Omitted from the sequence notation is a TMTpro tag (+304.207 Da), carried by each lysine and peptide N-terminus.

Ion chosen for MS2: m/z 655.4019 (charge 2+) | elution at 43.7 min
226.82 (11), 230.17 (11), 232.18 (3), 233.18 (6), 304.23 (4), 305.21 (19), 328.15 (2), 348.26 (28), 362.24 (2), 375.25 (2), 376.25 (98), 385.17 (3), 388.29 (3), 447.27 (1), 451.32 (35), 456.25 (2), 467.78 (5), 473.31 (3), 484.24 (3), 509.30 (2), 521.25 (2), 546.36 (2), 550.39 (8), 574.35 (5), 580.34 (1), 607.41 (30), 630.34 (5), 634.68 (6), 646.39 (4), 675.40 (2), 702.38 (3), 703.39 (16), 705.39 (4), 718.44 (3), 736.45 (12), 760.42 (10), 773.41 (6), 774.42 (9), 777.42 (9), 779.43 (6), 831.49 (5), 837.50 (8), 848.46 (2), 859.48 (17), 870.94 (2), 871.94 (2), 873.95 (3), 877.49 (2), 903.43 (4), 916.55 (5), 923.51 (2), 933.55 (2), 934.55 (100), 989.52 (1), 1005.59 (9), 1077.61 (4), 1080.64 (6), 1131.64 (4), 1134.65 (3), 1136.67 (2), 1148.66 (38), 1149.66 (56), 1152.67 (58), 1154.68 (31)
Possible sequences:
1) APTEGVK, firm, 99%
Mods: only the fixed ones; Backbone bonds with an ion: 6 of 6; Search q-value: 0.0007; Protein match: Valine--tRNA ligase (valS, Q6MQK8); Position in protein: 597-603; Protein's organism: Bdellovibrio bacteriovorus; Precursor neutral mass: 1308.789 Da; Order taken from the database: none
Fragment annotation: 934.55: y6 | 376.25: b1 | 451.32: y1 | 607.41: y3 | 348.26: a1 | 305.21: intact tag | 859.48: b6 | 703.39: b4 | 736.45: y4 | 760.42: b5 | 550.39: y2 | 837.50: y5 | 574.35: b3 | 467.78: y6^2 | 831.49: a6 | 916.55: y6-H2O | 646.39: p-H2O^2 | 385.17: int. PTEG | 484.24: int. PTEGV | 473.31: b2 | 718.44: y4-H2O | 328.15: int. PTE | 675.40: a4 | 546.36: a3

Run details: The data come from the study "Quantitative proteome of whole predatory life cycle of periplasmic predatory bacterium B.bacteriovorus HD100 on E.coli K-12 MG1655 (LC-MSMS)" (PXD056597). The sample derives from Bdellovibrio bacteriovorus HD100. Proteins were cut into peptides with trypsin. Source instrument: Orbitrap Fusion Lumos.